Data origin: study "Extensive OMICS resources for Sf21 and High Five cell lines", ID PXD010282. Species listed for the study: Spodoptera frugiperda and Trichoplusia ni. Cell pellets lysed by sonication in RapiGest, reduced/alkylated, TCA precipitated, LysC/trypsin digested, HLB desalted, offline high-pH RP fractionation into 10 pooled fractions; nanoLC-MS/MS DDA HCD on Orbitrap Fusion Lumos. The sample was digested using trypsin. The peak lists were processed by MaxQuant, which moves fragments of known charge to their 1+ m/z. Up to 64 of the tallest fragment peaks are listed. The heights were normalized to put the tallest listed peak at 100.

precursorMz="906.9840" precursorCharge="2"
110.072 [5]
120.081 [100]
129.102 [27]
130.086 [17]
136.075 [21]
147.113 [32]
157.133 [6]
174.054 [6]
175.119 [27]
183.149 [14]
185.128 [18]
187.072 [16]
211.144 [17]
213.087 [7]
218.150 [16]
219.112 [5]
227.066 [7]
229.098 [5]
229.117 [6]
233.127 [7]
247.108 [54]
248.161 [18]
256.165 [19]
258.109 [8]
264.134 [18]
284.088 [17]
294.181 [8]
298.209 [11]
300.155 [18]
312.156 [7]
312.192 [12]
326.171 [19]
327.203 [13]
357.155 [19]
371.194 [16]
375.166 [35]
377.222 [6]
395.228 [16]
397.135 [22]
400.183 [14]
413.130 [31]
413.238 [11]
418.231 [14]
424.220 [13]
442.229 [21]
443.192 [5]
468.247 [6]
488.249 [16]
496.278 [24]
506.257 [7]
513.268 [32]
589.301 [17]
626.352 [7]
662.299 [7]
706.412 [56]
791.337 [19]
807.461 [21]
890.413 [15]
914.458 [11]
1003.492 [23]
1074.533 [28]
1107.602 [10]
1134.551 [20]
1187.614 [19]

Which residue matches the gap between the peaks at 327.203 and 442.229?
The match is aspartate (D): gap 115.026, residue mass 115.027.

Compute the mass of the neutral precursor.
Mass (neutral) 1811.953 Da, computed as (m/z − 1.00728) × 2.

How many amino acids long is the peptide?
Residues: 18.

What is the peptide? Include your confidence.
- AAIADAIIALVEEN(+0.98)AEAK, high

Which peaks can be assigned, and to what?
mz,ion
147.113,y1
218.150,y2
418.231,y4
662.299,y6
791.337,y7
890.413,y8
1003.492,y9
1074.533,y10
1187.614,y11
256.165,b3
327.203,b4
442.229,b5
513.268,b6
626.352,b7
129.102,y1-H2O
130.086,y1-NH3
424.220,b5-H2O
258.109,int ADA
300.155,int IAD
371.194,int AIAD
413.238,int DAII

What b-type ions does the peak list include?
b3, b4, b5, b6 and b7.

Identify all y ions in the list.
y1, y2, y4, y6, y7, y8, y9, y10 and y11.

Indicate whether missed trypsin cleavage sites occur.
None.